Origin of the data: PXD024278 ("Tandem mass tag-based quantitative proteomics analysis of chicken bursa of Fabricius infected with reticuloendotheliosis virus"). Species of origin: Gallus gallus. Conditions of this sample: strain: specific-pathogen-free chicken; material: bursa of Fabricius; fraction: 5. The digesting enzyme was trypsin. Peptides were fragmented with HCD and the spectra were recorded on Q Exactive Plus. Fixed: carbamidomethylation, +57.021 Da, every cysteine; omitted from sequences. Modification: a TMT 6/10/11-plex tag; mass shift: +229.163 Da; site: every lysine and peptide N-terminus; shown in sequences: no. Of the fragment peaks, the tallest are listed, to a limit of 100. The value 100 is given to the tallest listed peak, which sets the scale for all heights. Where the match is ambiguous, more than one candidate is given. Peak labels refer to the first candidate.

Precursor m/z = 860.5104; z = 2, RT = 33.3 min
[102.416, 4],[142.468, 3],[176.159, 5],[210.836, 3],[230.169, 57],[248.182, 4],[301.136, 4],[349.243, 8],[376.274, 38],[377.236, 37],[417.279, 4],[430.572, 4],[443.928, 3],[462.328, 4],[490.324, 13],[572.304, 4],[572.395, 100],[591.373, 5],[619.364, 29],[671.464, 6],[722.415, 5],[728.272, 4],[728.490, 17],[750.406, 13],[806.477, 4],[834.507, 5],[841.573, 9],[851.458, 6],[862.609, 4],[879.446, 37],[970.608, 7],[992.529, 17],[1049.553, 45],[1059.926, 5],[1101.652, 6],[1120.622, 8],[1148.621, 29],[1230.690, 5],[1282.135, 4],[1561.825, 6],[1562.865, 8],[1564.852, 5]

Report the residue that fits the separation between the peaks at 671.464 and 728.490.
Difference 57.026, in line with glycine (G) (residue mass 57.021).

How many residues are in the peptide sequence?
It contains 11 residues.

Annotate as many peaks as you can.
* 230.17 = cleaved tag
* 349.24 = a1
* 376.27 = y1
* 377.24 = b1
* 462.33 = a2
* 490.32 = b2
* 572.40 = y3
* 591.37 = a3
* 619.36 = b3
* 671.46 = y4
* 728.49 = y5
* 750.41 = b4
* 841.57 = y6
* 851.46 = a5
* 879.45 = b5
* 970.61 = y7
* 992.53 = b6
* 1049.55 = b7
* 1101.65 = y8
* 1120.62 = a8
* 1148.62 = b8
* 1230.69 = y9

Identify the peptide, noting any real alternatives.
FIEMELGVPVK (confidence 0.99)

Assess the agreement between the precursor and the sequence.
The m/z calculates to 860.5096, so the error is +0.9 ppm.

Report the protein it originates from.
Adenylosuccinate synthetase isozyme 2 (ADSS2, Q5ZJL5), residues 426 to 436.

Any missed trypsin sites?
Missed cleavages: none.